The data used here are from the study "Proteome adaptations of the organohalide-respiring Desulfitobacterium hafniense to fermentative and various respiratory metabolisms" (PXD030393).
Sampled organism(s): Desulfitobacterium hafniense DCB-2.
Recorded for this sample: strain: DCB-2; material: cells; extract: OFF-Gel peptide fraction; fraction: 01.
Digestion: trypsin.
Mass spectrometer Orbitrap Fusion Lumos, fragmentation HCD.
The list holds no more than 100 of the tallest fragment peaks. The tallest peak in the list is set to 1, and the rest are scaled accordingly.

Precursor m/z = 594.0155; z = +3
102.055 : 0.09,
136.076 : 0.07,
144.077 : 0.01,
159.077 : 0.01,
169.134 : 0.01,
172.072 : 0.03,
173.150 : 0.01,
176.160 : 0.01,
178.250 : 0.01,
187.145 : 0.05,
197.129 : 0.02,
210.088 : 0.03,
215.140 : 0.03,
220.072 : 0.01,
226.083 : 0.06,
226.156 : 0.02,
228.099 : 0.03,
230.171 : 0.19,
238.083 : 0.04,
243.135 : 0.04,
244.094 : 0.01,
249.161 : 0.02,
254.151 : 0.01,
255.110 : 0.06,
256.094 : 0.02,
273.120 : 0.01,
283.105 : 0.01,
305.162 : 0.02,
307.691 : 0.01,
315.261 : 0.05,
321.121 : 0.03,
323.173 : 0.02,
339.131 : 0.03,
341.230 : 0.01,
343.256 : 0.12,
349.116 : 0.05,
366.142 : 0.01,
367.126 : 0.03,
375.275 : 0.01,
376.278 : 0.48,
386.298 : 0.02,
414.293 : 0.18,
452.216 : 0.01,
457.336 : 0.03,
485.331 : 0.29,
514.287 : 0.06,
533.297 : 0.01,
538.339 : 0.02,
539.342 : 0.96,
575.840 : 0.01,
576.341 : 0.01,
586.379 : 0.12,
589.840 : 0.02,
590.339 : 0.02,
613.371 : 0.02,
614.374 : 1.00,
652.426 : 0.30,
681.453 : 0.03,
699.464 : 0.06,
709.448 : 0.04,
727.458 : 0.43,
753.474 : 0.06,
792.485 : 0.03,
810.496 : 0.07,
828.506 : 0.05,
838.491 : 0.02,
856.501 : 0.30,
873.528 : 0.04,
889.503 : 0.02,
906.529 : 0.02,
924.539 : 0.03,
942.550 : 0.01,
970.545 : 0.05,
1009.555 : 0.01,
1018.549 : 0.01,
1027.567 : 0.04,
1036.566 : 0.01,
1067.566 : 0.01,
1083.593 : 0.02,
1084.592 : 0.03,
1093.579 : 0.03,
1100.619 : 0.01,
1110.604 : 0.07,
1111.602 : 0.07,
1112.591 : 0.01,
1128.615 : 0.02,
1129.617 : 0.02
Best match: [TMT6plex]-LAAELENGTLYK[TMT6plex]
Match confidence: 99%
Calculated monoisotopic mass: 1779.0184 Da
Precursor mass error: +3.5 ppm
Explained intensity: 86%
Protein: Rubrerythrin (Dhaf_0382, B8G1S6)
Position in protein: 141-152
Protein's organism: Desulfitobacterium hafniense
Observed mass: 1779.025 Da
Order not fixed by the main ion series: none
Ion assignments:
E immonium 102.055
Y immonium 136.076
int NG-28 144.077
int GT 159.077
int NG 172.072
int TL-28 187.145
int TL-18 197.129
int TL 215.140
int EN-18 226.083
intact tag 230.171
int EL 243.135
int EN 244.094
int NGT-18 255.110
int NGT 273.120
a1 315.261
b1 343.256
y1 376.278
a2 386.298
b2 414.293
a3 457.336
b3 485.331
y2 539.342
a4 586.379
b4 614.374
y3 652.426
a5 699.464
b5-18 709.448
b5 727.458
y4 753.474
y5-18 792.485
y5 810.496
a6 828.506
b6-18 838.491
b6 856.501
y6-18 906.529
y6 924.539
a7 942.550
b7 970.545
b8-18 1009.555
b8 1027.567
a9 1100.619
b9-18 1110.604
b9-18 isotope 1111.602
b9 1128.615
b9 isotope 1129.617